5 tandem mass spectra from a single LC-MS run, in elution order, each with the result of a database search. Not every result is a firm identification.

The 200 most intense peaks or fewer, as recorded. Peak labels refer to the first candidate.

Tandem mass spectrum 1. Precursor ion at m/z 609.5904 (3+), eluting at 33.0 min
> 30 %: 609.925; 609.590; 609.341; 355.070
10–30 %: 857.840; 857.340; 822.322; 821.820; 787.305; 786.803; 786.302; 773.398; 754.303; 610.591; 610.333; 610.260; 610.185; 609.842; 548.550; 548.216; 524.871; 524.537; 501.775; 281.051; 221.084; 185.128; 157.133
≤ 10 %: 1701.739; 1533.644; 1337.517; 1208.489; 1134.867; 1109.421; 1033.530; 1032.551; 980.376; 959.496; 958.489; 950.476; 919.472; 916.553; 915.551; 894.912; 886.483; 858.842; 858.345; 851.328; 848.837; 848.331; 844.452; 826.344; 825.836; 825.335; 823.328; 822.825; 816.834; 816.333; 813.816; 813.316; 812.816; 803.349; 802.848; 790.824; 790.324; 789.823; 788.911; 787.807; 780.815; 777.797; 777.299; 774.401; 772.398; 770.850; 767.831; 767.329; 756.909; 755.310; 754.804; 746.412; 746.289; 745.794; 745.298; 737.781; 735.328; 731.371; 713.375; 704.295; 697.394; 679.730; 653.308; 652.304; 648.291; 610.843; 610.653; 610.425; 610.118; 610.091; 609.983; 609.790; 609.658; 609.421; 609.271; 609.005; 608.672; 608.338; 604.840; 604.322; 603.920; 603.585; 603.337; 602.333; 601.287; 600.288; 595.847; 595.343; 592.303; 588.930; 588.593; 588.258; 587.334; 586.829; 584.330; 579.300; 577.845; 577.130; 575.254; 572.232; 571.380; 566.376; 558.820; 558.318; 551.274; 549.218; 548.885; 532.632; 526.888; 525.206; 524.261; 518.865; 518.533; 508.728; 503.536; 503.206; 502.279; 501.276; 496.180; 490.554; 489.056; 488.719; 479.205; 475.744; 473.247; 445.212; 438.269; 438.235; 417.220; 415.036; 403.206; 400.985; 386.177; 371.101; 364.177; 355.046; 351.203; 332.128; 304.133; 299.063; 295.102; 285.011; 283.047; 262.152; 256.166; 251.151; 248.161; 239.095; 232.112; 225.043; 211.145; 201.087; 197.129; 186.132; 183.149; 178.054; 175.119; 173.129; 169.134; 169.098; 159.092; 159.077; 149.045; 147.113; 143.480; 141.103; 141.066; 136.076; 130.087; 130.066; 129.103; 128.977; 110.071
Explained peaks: 175.119 -> y1; 403.206 -> y3; 575.254 -> y5; 704.295 -> y6; 851.328 -> y7; 980.376 -> y8; 1109.421 -> y9; 1208.489 -> y10; 737.781 -> y12(2+); 786.302 -> y13(2+); 524.537 -> y13(3+); 821.820 -> y14(2+); 548.216 -> y14(3+); 857.340 -> y15(2+); 185.128 -> b2; 256.166 -> b3; 386.177 -> y3-NH3; 679.730 -> y11-NH3(2+); 754.303 -> y13-CH4SO(2+); 777.299 -> y13-H2O(2+); 789.823 -> y14-CH4SO(2+); 812.816 -> y14-H2O(2+); 825.335 -> y15-CH4SO(2+); 848.331 -> y15-H2O(2+); 157.133 -> a2; 588.258 -> p-CH4SO(3+); 603.585 -> p-H2O(3+); 603.920 -> p-NH3(3+); 609.590 -> p(3+); 186.132 -> b2 13C; 524.871 -> y13(3+) 13C; 525.206 -> y13(3+) 13C2; 548.550 -> y14(3+) 13C; 548.885 -> y14(3+) 13C2; 549.218 -> y14(3+) 13C3; 588.593 -> p-CH4SO(3+) 13C; 588.930 -> p-CH4SO(3+) 13C2; 754.804 -> y13-CH4SO(2+) 13C; 755.310 -> y13-CH4SO(2+) 13C2; 777.797 -> y13-H2O(2+) 13C; 786.803 -> y13(2+) 13C; 787.305 -> y13(2+) 13C2; 787.807 -> y13(2+) 13C3; 790.324 -> y14-CH4SO(2+) 13C; 790.824 -> y14-CH4SO(2+) 13C2; 813.316 -> y14-H2O(2+) 13C; 813.816 -> y14-H2O(2+) 13C2; 822.322 -> y14(2+) 13C; 822.825 -> y14(2+) 13C2; 823.328 -> y14(2+) 13C3; 825.836 -> y15-CH4SO(2+) 13C; 826.344 -> y15-CH4SO(2+) 13C2; 857.840 -> y15(2+) 13C; 858.345 -> y15(2+) 13C2; 858.842 -> y15(2+) 13C3
Sequence: LAAPVEVEEM[Oxidation]EGDNNR plus a calcium ion in place of two protons (+37.947 Da), site not determined - highly likely
Protein: Condensin complex subunit dpy-26 (dpy-26, G5EGE9)
Organism: Caenorhabditis elegans

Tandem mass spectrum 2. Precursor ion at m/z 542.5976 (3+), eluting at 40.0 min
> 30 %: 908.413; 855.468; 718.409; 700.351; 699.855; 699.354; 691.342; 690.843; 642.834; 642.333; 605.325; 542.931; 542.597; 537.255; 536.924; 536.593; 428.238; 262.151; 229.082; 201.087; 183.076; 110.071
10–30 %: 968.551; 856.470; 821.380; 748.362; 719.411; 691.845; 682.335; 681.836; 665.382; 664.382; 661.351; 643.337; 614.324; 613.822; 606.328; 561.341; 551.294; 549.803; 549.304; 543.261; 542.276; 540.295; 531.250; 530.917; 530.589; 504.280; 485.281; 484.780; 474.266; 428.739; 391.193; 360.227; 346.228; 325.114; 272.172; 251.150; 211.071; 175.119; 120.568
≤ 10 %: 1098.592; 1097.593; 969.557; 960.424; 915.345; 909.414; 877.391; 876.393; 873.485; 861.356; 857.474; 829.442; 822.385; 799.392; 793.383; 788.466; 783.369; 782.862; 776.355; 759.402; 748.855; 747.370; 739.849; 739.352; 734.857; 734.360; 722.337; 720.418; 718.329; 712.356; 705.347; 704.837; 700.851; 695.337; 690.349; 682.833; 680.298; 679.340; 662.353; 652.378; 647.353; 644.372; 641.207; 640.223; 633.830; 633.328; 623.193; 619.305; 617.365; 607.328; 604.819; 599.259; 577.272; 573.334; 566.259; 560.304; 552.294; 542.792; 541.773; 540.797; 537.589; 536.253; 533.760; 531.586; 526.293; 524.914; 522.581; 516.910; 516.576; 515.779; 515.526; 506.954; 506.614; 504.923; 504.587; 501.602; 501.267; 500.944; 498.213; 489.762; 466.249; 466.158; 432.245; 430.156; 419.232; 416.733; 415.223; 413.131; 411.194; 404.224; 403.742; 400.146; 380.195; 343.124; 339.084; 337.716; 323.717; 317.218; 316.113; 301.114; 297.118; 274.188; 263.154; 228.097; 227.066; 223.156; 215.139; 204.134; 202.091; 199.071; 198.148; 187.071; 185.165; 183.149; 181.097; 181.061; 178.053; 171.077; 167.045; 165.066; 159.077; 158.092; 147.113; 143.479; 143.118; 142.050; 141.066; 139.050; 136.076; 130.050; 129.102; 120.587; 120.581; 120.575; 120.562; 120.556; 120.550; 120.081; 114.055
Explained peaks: 175.119 -> y1; 262.151 -> y2; 391.193 -> y3; 504.280 -> y4; 605.325 -> y5; 718.409 -> y6; 855.468 -> y7; 428.238 -> y7(2+); 968.551 -> y8; 484.780 -> y8(2+); 1097.593 -> y9; 549.304 -> y9(2+); 613.822 -> y10(2+); 642.333 -> y11(2+); 699.354 -> y12(2+); 142.050 -> b1; 229.082 -> b2; 343.124 -> b3; 400.146 -> b4; 158.092 -> y1-NH3; 419.232 -> y7-H2O(2+); 540.295 -> y9-H2O(2+); 604.819 -> y10-H2O(2+); 633.328 -> y11-H2O(2+); 690.349 -> y12-H2O(2+); 690.843 -> y12-NH3(2+); 734.360 -> y13-NH3(2+); 211.071 -> b2-H2O; 325.114 -> b3-H2O; 640.223 -> b6-H2O; 641.207 -> b6-NH3; 114.055 -> a1; 201.087 -> a2; 536.593 -> p-H2O(3+); 536.924 -> p-NH3(3+); 542.597 -> p(3+); 159.077 -> internal-GE-CO; 187.071 -> internal-GE; 215.139 -> internal-LT; 223.156 -> internal-IH-CO; 251.150 -> internal-IH; 301.114 -> internal-NGE; 316.113 -> internal-GEE; 380.195 -> internal-EIH; 430.156 -> internal-NGEE; 110.071 -> immonium H; 202.091 -> a2 13C; 263.154 -> y2 13C; 428.739 -> y7(2+) 13C; 485.281 -> y8(2+) 13C; 537.255 -> p-NH3(3+) 13C; 537.589 -> p-NH3(3+) 13C2; 540.797 -> y9-H2O(2+) 13C; 542.931 -> p(3+) 13C; 543.261 -> p(3+) 13C2; 549.803 -> y9(2+) 13C; 606.328 -> y5 13C; 607.328 -> y5 13C2; 614.324 -> y10(2+) 13C; 633.830 -> y11-H2O(2+) 13C; 642.834 -> y11(2+) 13C; 643.337 -> y11(2+) 13C2; 691.342 -> y12-NH3(2+) 13C; 691.845 -> y12-NH3(2+) 13C2; 699.855 -> y12(2+) 13C; 700.351 -> y12(2+) 13C2; 700.851 -> y12(2+) 13C3; 719.411 -> y6 13C; 720.418 -> y6 13C2; 734.857 -> y13-NH3(2+) 13C; 856.470 -> y7 13C; 857.474 -> y7 13C2; 969.557 -> y8 13C; 1098.592 -> y9 13C
Sequence: [Delta:H(2)C(2)]-DSNGEEIHLTLESR - highly likely
Bond coverage: 13 of 13
Protein: Condensin complex subunit dpy-26 (dpy-26, G5EGE9)
Organism: Caenorhabditis elegans
Order taken from the database: none

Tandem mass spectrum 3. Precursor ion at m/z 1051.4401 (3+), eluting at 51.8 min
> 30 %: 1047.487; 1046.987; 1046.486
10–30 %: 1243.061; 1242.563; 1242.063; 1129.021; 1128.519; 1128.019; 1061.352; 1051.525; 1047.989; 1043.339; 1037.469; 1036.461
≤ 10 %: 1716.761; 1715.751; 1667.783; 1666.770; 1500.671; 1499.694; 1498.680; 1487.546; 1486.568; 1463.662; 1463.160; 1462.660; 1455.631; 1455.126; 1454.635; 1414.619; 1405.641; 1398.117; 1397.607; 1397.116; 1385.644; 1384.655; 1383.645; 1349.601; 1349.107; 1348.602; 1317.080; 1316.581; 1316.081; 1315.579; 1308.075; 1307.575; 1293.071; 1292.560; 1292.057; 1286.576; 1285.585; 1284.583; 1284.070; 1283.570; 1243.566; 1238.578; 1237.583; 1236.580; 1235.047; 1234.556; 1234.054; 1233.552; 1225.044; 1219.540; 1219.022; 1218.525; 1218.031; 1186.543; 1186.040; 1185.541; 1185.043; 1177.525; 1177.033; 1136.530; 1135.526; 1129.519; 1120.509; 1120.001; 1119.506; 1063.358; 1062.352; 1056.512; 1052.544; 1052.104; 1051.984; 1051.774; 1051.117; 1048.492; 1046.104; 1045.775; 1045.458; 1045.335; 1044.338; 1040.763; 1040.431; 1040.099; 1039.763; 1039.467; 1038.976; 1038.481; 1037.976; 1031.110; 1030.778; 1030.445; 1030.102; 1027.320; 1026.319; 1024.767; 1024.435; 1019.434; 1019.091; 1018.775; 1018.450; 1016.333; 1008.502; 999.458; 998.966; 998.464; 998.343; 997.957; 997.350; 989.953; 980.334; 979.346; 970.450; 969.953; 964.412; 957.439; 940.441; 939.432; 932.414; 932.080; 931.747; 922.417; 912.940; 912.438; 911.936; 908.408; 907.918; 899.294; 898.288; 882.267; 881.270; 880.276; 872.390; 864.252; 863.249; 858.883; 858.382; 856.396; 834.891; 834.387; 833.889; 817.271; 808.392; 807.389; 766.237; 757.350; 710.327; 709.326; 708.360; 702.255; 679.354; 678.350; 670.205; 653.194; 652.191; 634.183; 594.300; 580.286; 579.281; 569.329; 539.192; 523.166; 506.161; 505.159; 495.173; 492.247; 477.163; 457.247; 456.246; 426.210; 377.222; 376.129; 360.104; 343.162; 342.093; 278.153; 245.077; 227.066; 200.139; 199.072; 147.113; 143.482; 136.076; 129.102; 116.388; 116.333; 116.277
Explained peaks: 147.113 -> y1; 278.153 -> y2; 377.222 -> y3; 492.247 -> y4; 579.281 -> y5; 678.350 -> y6; 807.389 -> y7; 922.417 -> y8; 1036.461 -> y9; 1135.526 -> y10; 1236.580 -> y11; 1383.645 -> y12; 1498.680 -> y13; 1666.770 -> y15; 833.889 -> y15(2+); 911.936 -> y16(2+); 997.957 -> y18(2+); 1046.486 -> y19(2+); 1128.019 -> y20(2+); 1185.043 -> y21(2+); 1242.063 -> y22(2+); 1315.579 -> y23(2+); 1397.116 -> y24(2+); 931.747 -> y24(3+); 1454.635 -> y25(2+); 245.077 -> b2; 360.104 -> b3; 523.166 -> b4; 670.205 -> b5; 898.288 -> b7; 1061.352 -> b8; 129.102 -> y1-H2O; 1018.450 -> y9-H2O; 1119.506 -> y20-NH3(2+); 1233.552 -> y22-NH3(2+); 227.066 -> b2-H2O; 342.093 -> b3-H2O; 505.159 -> b4-H2O; 652.191 -> b5-H2O; 766.237 -> b6-H2O; 880.276 -> b7-H2O; 881.270 -> b7-NH3; 997.350 -> b8-CH4SO; 1043.339 -> b8-H2O; 495.173 -> a4; 1045.775 -> p-NH3(3+); 376.129 -> internal-M[Oxidation]NN; 426.210 -> internal-PGDR; 539.192 -> internal-YM[Oxidation]NN; 594.300 -> internal-PGDRPA; 136.076 -> immonium Y; 506.161 -> b4-H2O 13C; 580.286 -> y5 13C; 653.194 -> b5-H2O 13C; 679.354 -> y6 13C; 808.392 -> y7 13C; 834.387 -> y15(2+) 13C; 834.891 -> y15(2+) 13C2; 882.267 -> b7-NH3 13C; 899.294 -> b7 13C; 912.438 -> y16(2+) 13C; 912.940 -> y16(2+) 13C2; 932.080 -> y24(3+) 13C; 932.414 -> y24(3+) 13C2; 998.464 -> y18(2+) 13C; 998.966 -> y18(2+) 13C2; 1037.469 -> y9 13C; 1044.338 -> b8-H2O 13C; 1045.335 -> b8-H2O 13C2; 1046.104 -> p-NH3(3+) 13C; 1046.987 -> y19(2+) 13C; 1047.487 -> y19(2+) 13C2; 1047.989 -> y19(2+) 13C3; 1062.352 -> b8 13C; 1063.358 -> b8 13C2; 1120.001 -> y20-NH3(2+) 13C; 1120.509 -> y20-NH3(2+) 13C2; 1128.519 -> y20(2+) 13C; 1129.021 -> y20(2+) 13C2; 1129.519 -> y20(2+) 13C3; 1136.530 -> y10 13C; 1185.541 -> y21(2+) 13C; 1186.040 -> y21(2+) 13C2; 1186.543 -> y21(2+) 13C3; 1234.054 -> y22-NH3(2+) 13C; 1234.556 -> y22-NH3(2+) 13C2; 1235.047 -> y22-NH3(2+) 13C3; 1237.583 -> y11 13C; 1238.578 -> y11 13C2; 1242.563 -> y22(2+) 13C; 1243.061 -> y22(2+) 13C2; 1243.566 -> y22(2+) 13C3; 1316.081 -> y23(2+) 13C; 1316.581 -> y23(2+) 13C2; 1317.080 -> y23(2+) 13C3; 1384.655 -> y12 13C; 1397.607 -> y24(2+) 13C; 1398.117 -> y24(2+) 13C2; 1455.126 -> y25(2+) 13C; 1455.631 -> y25(2+) 13C2; 1499.694 -> y13 13C; 1667.783 -> y15 13C
Sequence: [Acetyl]-SDDYM[Oxidation]NNYPGDRPADFTVNDEVSDVMK - highly likely
Bond coverage: 23 of 26
Protein: Condensin complex subunit dpy-26 (dpy-26, G5EGE9)
Organism: Caenorhabditis elegans
Order taken from the database: S1-D2, G10-D11, P13-A14

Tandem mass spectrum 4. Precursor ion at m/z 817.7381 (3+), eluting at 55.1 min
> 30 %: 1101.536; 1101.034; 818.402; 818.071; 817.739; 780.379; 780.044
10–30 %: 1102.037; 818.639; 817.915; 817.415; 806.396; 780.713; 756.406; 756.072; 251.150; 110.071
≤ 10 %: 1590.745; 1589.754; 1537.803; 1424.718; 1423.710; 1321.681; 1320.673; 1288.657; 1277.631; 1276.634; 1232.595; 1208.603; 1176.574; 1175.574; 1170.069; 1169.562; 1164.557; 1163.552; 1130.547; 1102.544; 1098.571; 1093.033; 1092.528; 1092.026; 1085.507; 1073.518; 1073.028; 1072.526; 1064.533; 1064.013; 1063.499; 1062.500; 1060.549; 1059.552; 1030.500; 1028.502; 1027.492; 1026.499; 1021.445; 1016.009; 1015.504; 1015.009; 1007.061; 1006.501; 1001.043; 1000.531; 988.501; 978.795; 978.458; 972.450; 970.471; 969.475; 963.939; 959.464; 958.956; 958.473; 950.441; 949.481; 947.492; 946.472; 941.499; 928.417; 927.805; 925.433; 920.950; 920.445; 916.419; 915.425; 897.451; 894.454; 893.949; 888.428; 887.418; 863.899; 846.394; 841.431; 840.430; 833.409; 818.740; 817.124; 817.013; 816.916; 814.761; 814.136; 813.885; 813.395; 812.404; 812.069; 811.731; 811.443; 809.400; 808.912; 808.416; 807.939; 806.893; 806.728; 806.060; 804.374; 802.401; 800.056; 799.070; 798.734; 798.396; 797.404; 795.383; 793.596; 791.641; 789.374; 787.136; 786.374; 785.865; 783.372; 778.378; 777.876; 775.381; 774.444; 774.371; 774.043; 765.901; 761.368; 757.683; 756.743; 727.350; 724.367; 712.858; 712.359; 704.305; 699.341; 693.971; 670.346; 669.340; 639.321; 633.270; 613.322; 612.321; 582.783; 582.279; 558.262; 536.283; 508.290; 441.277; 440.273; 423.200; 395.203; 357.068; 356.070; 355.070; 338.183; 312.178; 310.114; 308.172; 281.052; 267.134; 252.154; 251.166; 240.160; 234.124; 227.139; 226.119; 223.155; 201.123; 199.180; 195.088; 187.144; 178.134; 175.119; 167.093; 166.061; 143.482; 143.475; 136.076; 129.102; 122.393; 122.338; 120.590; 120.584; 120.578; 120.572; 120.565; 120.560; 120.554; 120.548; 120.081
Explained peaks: 175.119 -> y1; 312.178 -> y2; 440.273 -> y3; 612.321 -> y5; 727.350 -> y6; 840.430 -> y7; 969.475 -> y8; 1163.552 -> y9; 582.279 -> y9(2+); 1276.634 -> y10; 1423.710 -> y11; 712.359 -> y11(2+); 893.949 -> y14(2+); 958.473 -> y15(2+); 1015.009 -> y16(2+); 1072.526 -> y17(2+); 1101.034 -> y18(2+); 1169.562 -> y19(2+); 780.044 -> y19(3+); 251.150 -> b2; 308.172 -> b3; 423.200 -> b4; 536.283 -> b5; 915.425 -> b8; 1028.502 -> b9; 1175.574 -> b10; 1288.657 -> b11; 806.396 -> b13(2+); 920.445 -> b15(2+); 1006.501 -> y16-NH3(2+); 1092.026 -> y18-H2O(2+); 1130.547 -> b19-NH3(2+); 223.155 -> a2; 395.203 -> a4; 508.290 -> a5; 811.731 -> p-H2O(3+); 817.739 -> p(3+); 167.093 -> internal-HG-CO; 195.088 -> internal-HG; 310.114 -> internal-HGD; 110.071 -> immonium H; 120.081 -> immonium F; 136.076 -> immonium Y; 252.154 -> b2 13C; 441.277 -> y3 13C; 582.783 -> y9(2+) 13C; 613.322 -> y5 13C; 712.858 -> y11(2+) 13C; 780.379 -> y19(3+) 13C; 780.713 -> y19(3+) 13C2; 806.893 -> b13(2+) 13C; 812.069 -> p-H2O(3+) 13C; 812.404 -> p-H2O(3+) 13C2; 818.071 -> p(3+) 13C; 818.402 -> p(3+) 13C2; 818.740 -> p(3+) 13C3; 841.431 -> y7 13C; 894.454 -> y14(2+) 13C; 920.950 -> b15(2+) 13C; 970.471 -> y8 13C; 1015.504 -> y16(2+) 13C; 1016.009 -> y16(2+) 13C2; 1073.028 -> y17(2+) 13C; 1092.528 -> y18-H2O(2+) 13C; 1093.033 -> y18-H2O(2+) 13C2; 1101.536 -> y18(2+) 13C; 1102.037 -> y18(2+) 13C2; 1102.544 -> y18(2+) 13C3; 1164.557 -> y9 13C; 1170.069 -> y19(2+) 13C; 1176.574 -> b10 13C; 1277.631 -> y10 13C; 1424.718 -> y11 13C
Sequence: IHGDLESYIFLH[Carbamidomethyl]ELDGDKHR - more likely than not / IHGDLESYIFLHE[Carbamidomethyl]LDGDKHR - less likely
The fragments leave the site open.

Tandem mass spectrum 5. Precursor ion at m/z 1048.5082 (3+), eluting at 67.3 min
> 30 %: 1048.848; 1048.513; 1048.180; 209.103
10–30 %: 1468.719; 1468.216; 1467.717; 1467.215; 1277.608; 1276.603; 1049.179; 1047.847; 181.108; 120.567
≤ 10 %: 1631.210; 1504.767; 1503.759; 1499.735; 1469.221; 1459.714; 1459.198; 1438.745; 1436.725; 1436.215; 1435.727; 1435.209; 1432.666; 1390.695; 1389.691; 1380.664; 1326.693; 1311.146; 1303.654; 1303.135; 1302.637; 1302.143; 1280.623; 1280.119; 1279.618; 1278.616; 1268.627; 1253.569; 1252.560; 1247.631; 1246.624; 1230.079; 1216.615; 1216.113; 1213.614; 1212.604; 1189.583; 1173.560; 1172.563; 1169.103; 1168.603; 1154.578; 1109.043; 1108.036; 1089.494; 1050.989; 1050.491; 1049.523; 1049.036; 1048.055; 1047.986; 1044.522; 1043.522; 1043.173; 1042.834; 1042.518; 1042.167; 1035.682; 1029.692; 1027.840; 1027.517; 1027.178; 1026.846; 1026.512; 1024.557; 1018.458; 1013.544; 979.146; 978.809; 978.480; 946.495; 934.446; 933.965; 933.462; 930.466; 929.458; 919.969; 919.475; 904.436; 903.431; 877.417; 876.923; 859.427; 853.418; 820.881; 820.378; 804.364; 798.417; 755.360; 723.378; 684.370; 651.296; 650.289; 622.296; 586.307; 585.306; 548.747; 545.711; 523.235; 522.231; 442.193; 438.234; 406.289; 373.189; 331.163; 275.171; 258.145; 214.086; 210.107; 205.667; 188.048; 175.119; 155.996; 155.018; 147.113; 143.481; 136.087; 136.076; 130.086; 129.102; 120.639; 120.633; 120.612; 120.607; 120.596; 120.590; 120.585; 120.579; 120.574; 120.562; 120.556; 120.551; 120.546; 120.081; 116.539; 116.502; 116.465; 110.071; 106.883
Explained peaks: 147.113 -> y1; 275.171 -> y2; 438.234 -> y3; 585.306 -> y4; 684.370 -> y5; 798.417 -> y6; 929.458 -> y7; 1189.583 -> y9; 1276.603 -> y10; 1389.691 -> y11; 1246.624 -> y21(2+); 1467.215 -> y25(2+); 978.480 -> y25(3+); 209.103 -> b2; 522.231 -> b5; 650.289 -> b6; 804.364 -> b8; 903.431 -> b9; 1018.458 -> b10; 1089.494 -> b11; 1252.560 -> b12; 1380.664 -> b13; 820.378 -> b15(2+); 876.923 -> b16(2+); 933.462 -> b17(2+); 1050.491 -> b19(2+); 1172.563 -> b21(2+); 129.102 -> y1-H2O; 130.086 -> y1-NH3; 258.145 -> y2-NH3; 1212.604 -> y10-CH4SO; 1302.143 -> y22-NH3(2+); 1435.209 -> y25-CH4SO(2+); 181.108 -> a2; 622.296 -> a6; 1026.512 -> p-CH4SO(3+); 1042.167 -> p-NH3(3+); 1047.847 -> p(3+); 373.189 -> internal-QML; 442.193 -> internal-PTDQ; 110.071 -> immonium H; 120.081 -> immonium F; 136.076 -> immonium Y; 210.107 -> b2 13C; 523.235 -> b5 13C; 586.307 -> y4 13C; 651.296 -> b6 13C; 820.881 -> b15(2+) 13C; 877.417 -> b16(2+) 13C; 904.436 -> b9 13C; 930.466 -> y7 13C; 933.965 -> b17(2+) 13C; 978.809 -> y25(3+) 13C; 979.146 -> y25(3+) 13C2; 1026.846 -> p-CH4SO(3+) 13C; 1027.178 -> p-CH4SO(3+) 13C2; 1027.517 -> p-CH4SO(3+) 13C3; 1048.180 -> p(3+) 13C; 1048.513 -> p(3+) 13C2; 1048.848 -> p(3+) 13C3; 1050.989 -> b19(2+) 13C; 1213.614 -> y10-CH4SO 13C; 1253.569 -> b12 13C; 1277.608 -> y10 13C; 1278.616 -> y10 13C2; 1279.618 -> y10 13C3; 1302.637 -> y22-NH3(2+) 13C; 1303.135 -> y22-NH3(2+) 13C2; 1390.695 -> y11 13C; 1467.717 -> y25(2+) 13C; 1468.216 -> y25(2+) 13C2; 1468.719 -> y25(2+) 13C3
Sequence: HAPTDQPGVDAYKQMLISM[Oxidation]LMNVFYQK via the M+2 peak - highly likely
Bond coverage: 21 of 26
Protein: Condensin complex subunit capg-1 (capg-1, G5EFJ4)
Organism: Caenorhabditis elegans
Order taken from the database: H1-A2, P3-D5, P7-G8, Q14-M15

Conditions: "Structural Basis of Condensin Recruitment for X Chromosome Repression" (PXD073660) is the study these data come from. The sample was obtained from Caenorhabditis elegans. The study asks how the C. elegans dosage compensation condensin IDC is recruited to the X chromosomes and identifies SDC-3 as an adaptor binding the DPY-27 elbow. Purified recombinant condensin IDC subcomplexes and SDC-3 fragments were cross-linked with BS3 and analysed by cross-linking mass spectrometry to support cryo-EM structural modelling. Experimental condition: treatment: BS3 cross-linking; dose: 0.5 mM BS3; extract: in-gel trypsin digest of cross-linked bands. The enzyme used for digestion was trypsin. Mass spectrometer: Orbitrap Ascend.